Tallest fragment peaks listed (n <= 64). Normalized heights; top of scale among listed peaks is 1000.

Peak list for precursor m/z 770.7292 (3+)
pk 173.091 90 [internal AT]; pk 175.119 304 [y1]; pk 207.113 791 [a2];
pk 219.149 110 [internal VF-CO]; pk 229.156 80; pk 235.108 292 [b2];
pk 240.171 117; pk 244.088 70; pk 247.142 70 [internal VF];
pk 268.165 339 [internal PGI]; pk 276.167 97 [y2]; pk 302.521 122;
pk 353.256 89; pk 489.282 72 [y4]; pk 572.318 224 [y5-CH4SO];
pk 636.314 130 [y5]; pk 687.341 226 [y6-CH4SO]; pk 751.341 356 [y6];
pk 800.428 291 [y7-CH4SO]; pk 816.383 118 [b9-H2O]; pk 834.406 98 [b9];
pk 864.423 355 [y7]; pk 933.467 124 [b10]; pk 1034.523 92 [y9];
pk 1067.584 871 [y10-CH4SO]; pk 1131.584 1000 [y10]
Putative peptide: AYLDAGATAVFVPGILDM[Oxidation]NVTR (confidence 99%)
Monoisotopic mass: 2309.1726 Da
Precursor mass error: -2.9 ppm
Bond coverage: 11 of 21
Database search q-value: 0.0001
Neutral mass: 2309.166 Da

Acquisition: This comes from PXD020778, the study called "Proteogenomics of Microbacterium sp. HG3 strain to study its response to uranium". The sample is from Microbacterium sp. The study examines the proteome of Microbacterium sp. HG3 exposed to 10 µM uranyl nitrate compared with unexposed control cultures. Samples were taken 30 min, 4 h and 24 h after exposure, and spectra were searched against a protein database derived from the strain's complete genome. Proteins were subjected to digestion with trypsin. Instrument: Q Exactive HF.